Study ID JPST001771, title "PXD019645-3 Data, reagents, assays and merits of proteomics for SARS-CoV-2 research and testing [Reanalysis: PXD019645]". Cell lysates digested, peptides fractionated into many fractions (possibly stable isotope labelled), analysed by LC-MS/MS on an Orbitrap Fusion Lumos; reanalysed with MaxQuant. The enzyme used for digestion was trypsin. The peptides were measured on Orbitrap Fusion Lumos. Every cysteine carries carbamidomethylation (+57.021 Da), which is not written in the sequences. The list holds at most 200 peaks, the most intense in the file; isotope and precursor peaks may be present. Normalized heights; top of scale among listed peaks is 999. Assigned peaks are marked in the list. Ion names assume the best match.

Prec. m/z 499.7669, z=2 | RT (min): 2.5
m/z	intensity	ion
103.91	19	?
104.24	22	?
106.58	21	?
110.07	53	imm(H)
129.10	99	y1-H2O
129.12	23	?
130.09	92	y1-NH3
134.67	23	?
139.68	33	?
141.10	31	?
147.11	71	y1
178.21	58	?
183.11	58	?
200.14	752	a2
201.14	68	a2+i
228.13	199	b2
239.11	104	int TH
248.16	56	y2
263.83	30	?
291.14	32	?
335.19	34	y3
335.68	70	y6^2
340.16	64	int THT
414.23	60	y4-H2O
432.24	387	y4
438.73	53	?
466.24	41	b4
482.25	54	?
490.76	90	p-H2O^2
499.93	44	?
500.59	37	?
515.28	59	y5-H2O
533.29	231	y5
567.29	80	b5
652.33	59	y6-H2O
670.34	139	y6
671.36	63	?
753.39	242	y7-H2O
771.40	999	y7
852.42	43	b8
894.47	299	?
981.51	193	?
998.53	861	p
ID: NITHTPSTK
Certainty: confident
Formula: C42H71N13O15; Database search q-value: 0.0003; Precursor neutral mass: 997.519 Da; Residues the ladder does not order: N1-I2